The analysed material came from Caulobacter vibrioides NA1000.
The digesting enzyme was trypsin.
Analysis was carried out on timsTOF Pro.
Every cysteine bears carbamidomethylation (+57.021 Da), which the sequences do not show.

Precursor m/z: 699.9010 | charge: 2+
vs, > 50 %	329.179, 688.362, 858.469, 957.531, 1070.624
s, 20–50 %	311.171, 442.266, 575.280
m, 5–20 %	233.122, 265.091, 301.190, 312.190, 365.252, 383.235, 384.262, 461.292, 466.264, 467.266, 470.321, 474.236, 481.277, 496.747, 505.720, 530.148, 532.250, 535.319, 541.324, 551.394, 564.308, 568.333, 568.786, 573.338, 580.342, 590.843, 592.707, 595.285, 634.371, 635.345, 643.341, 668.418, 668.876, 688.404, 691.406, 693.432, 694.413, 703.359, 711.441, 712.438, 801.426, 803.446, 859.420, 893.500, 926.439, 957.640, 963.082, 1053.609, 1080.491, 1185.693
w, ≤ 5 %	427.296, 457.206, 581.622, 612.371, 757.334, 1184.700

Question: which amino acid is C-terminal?
Residue: arginine (R).

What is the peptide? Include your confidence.
  NTLIVGLITSPDR [99%]

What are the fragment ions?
[(301.19, "a3"), (311.17, "b3-18"), (329.18, "b3"), (442.27, "b4"), (457.21, "y4-17"), (474.24, "y4"), (575.28, "y5"), (580.34, "b6-18"), (634.37, "y12-17(2+)"), (688.36, "y6"), (693.43, "b7-18"), (694.41, "b7-17"), (711.44, "b7"), (858.47, "y8"), (957.53, "y9"), (1053.61, "y10-17"), (1070.62, "y10")]